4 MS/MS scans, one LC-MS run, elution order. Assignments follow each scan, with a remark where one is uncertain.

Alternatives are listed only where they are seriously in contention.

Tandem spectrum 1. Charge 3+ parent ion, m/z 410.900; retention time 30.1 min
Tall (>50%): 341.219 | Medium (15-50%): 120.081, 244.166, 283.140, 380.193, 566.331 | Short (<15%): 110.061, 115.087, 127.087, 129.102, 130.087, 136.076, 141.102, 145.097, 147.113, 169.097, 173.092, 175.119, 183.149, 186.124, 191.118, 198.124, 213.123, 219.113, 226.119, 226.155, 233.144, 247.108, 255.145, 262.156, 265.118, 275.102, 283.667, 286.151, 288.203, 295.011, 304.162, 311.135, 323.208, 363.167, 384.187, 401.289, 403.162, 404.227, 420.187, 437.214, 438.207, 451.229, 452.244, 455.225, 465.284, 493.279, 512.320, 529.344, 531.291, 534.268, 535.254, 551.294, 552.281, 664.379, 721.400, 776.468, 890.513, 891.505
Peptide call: ATPANPLPQPPK
Reliability: very strong, 99%
Close rivals: n/a
Protein: Glycine receptor subunit alpha-2 (GLRA2, P23416)
Measured neutral mass: 1229.678 Da
Peak annotations:
- 129.102: y1-H2O
- 130.087: y1-NH3
- 141.102: internal PA-CO
- 145.097: a2
- 147.113: y1
- 169.097: internal PA
- 173.092: b2
- 198.124: internal PQ-CO
- 226.119: internal PQ
- 226.155: y2-H2O
- 244.166: y2
- 283.140: internal PAN
- 283.667: y5++
- 323.208: y3-H2O
- 341.219: y3
- 380.193: internal PANP
- 384.187: internal TPAN
- 437.214: b5-H2O
- 455.225: b5
- 493.279: internal PANPL
- 534.268: b6-H2O
- 535.254: b6-NH3
- 552.281: b6
- 566.331: y5
- 776.468: y7
- 890.513: y8

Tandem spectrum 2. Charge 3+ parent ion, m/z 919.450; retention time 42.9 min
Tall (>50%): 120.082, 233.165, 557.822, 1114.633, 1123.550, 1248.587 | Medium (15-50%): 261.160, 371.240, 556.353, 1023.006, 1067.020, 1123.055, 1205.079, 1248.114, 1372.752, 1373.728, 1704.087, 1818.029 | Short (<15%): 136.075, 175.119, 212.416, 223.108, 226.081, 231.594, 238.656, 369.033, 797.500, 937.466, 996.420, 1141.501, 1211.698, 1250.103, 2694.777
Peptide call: FLSYNSGNEEELSGN[+0.9840]PGYQLGKPVR
Reliability: strong, 85%
Close rivals: anything else [very weak, 15%]
Protein: Tectonic-2 (TCTN2, Q96GX1)
Measured neutral mass: 2755.328 Da
Peak annotations:
- 120.082: immonium F
- 136.075: immonium Y
- 175.119: y1
- 233.165: a2
- 261.160: b2
- 371.240: y3
- 556.353: y5
- 557.822: y10++
- 797.500: y7
- 937.466: y17++
- 1023.006: y19++
- 1114.633: y10
- 1123.550: y21++
- 1141.501: b10
- 1205.079: y22++
- 1248.587: y23++
- 1373.728: y13

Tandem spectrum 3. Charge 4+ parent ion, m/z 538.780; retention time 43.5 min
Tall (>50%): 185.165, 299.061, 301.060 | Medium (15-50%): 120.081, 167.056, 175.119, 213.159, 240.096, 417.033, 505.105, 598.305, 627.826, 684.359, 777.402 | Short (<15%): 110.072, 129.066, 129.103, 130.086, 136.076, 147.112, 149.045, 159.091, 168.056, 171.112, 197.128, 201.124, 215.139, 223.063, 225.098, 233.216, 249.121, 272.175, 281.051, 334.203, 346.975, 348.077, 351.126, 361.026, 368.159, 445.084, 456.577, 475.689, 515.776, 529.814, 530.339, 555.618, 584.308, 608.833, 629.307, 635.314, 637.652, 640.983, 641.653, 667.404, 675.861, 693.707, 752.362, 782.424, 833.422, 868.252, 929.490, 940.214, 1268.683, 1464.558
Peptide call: VLEQ[+0.9840]QWISHTFDHINKR
Reliability: weak, 50%
Close rivals: VLEQQ[+0.9840]WISHTFDHINKR [weak, 45%]; VLEQQWISHTFDHINKR via the M+1 peak [very weak, 5%]
Protein: E3 ubiquitin-protein ligase UBR3 (UBR3, Q6ZT12)
Measured neutral mass: 2151.091 Da
Peak annotations, taking the likeliest candidate:
- 110.072: immonium H
- 120.081: immonium F
- 159.091: immonium W
- 175.119: y1
- 185.165: a2
- 213.159: b2
- 334.203: y5++
- 456.577: y11+++
- 515.776: y8++
- 530.339: y4
- 584.308: y9++
- 627.826: y10++
- 667.404: y5
- 684.359: y11++
- 777.402: y12++
- 782.424: y6
- 929.490: y7

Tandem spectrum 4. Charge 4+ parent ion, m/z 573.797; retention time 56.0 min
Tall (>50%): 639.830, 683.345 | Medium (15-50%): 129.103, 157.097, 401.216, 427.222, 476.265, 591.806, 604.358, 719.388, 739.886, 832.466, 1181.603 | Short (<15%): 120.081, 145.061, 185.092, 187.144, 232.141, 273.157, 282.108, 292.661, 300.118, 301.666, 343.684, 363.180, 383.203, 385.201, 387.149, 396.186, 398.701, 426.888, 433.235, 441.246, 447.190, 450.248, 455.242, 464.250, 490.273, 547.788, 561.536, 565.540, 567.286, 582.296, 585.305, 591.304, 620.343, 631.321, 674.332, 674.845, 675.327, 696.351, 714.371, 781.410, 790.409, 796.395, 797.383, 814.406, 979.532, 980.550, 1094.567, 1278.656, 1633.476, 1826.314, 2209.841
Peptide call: SGKQPSQTLSPSDFLDKLMGR
Reliability: very strong, 99%
Close rivals: n/a
Protein: Glycine receptor subunit alpha-2 (GLRA2, P23416)
Measured neutral mass: 2291.159 Da
Peak annotations:
- 120.081: immonium F
- 145.061: b2
- 157.097: internal PS-CO
- 185.092: internal PS
- 232.141: y2
- 273.157: b3
- 282.108: internal PSD-H2O
- 300.118: internal PSD
- 363.180: y3
- 383.203: b4-H2O
- 387.149: internal SPSD
- 398.701: b8-H2O++
- 401.216: b4
- 426.888: y11+++
- 427.222: y11+++ isotope
- 441.246: internal KQPS
- 447.190: internal PSDF
- 455.242: b9-H2O++
- 464.250: b9++
- 476.265: y4
- 490.273: y8++
- 547.788: y9++
- 567.286: b6-H2O
- 582.296: y10-H2O++
- 585.305: b6
- 591.304: y10++
- 591.806: y10++ isotope
- 604.358: y5
- 631.321: y17+++
- 639.830: y11++
- 674.332: y12-H2O++
- 683.345: y12++
- 719.388: y6
- 739.886: y13++
- 781.410: y14-H2O++
- 790.409: y14++
- 796.395: b8-H2O
- 797.383: b8-NH3
- 814.406: b8
- 832.466: y7
- 979.532: y8
- 1094.567: y9
- 1181.603: y10
- 1278.656: y11

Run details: This sample is of Homo sapiens origin. The protease used was trypsin. Tandem mass spectra were obtained by HCD.